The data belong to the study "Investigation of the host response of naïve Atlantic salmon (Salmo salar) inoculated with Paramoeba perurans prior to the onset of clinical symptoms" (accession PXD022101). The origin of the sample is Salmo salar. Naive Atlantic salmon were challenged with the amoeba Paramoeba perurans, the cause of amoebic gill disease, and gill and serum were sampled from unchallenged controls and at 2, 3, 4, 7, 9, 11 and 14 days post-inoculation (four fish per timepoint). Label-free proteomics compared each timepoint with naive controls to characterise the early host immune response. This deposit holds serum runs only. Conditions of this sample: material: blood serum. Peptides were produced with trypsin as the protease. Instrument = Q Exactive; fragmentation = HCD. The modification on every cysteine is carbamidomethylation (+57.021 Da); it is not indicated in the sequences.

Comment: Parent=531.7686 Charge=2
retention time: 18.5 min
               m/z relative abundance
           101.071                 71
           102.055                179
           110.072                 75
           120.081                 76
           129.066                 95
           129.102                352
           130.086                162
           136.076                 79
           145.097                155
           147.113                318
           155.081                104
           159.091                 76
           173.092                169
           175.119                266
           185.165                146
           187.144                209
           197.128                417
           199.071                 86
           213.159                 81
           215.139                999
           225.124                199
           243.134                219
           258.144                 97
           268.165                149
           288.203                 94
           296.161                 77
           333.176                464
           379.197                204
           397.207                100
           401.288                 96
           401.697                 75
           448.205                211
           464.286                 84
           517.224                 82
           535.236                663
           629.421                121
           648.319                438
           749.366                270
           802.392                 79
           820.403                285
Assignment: ELATLSN(+0.98)GEK
Confidence: 99%
Competing matches: n/a
Modifications: deamidation on N7
Chemical formula: C44H75N11O19
Calculated mass: 1061.5241 Da
Precursor error: -1.3 ppm
Precursor neutral mass: 1061.523 Da
Stretches of unproven order: E1-L2, G8-E9
Fragment assignments:
215.139 → a2+
535.236 → y5+
333.176 → y3+
648.319 → y6+
129.102 → y1-H2O+
147.113 → y1+
820.403 → y8+
749.366 → y7+
243.134 → b2+
448.205 → y4+
225.124 → b2-H2O+
102.055 → a1+
173.092 → internal AT
130.086 → y1-NH3+
145.097 → internal AT-CO
155.081 → internal AT-H2O
397.207 → b4-H2O+
258.144 → y2-H2O+
517.224 → y5-H2O+
802.392 → y8-H2O+
296.161 → b3-H2O+
401.697 → y8-H2O++